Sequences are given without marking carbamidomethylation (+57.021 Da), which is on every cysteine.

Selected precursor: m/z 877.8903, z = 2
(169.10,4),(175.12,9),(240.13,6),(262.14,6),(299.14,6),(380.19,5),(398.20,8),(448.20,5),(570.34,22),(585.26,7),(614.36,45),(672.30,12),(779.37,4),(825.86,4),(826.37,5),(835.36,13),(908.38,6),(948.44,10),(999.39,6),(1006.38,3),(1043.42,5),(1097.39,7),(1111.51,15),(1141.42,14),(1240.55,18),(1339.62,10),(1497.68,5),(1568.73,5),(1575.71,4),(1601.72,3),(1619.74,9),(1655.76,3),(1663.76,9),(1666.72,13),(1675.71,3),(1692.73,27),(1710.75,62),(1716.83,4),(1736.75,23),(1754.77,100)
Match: no peptide assigned
Measured neutral mass: 1753.766 Da

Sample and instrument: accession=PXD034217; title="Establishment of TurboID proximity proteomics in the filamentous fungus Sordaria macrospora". Origin (species): Sordaria macrospora. Experimental condition: material: mycelium; medium: Sordaria Westergaard's medium with 50 nM biotin and 40 mg/L arginine; time: 4 days growth; treatment: biotin boost 10 µM, 30 min; extract: biotin affinity purification (Strep-Tactin). The digest was prepared with trypsin. MS instrument: Q Exactive HF. Where isotope peaks gave a fragment's charge, it was converted to its singly charged m/z.